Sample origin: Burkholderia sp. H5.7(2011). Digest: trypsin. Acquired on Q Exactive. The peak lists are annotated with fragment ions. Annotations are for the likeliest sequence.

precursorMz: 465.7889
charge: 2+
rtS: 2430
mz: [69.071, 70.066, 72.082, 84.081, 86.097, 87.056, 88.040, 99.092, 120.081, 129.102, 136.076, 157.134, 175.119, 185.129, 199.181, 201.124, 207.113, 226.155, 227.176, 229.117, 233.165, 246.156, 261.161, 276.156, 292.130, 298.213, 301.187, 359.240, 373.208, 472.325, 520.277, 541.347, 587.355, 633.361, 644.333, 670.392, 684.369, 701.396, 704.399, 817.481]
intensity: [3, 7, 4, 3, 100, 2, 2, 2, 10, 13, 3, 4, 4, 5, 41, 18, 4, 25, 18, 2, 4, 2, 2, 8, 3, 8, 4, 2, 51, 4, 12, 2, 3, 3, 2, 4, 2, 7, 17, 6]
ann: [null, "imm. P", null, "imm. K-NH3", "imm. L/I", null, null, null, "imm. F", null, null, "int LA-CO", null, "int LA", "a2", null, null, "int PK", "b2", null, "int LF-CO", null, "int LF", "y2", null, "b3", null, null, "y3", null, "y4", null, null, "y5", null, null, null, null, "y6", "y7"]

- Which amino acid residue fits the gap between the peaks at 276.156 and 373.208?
  The gap comes to 97.052. The residue that fits is proline (P), residue mass 97.053.

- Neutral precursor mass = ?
  It comes to 929.563 Da, via (m/z − 1.00728) × 2.

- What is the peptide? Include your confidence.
  ILALFPKE (prob. 99%)

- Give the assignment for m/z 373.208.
  m/z 373.208 corresponds to y3, i.e. the last 3 residues (PKE), charge 1+.

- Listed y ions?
  y2, y3, y4, y5, y6 and y7.

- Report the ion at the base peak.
  m/z 86.097 is imm. L/I: the immonium ion of leucine or isoleucine.

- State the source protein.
  ParB/RepB/Spo0J family partition protein (E3D37_44385, A0AAX2RAD3, Burkholderia cepacia), residues 314 to 321 (not unique: other genes encoding it, 2).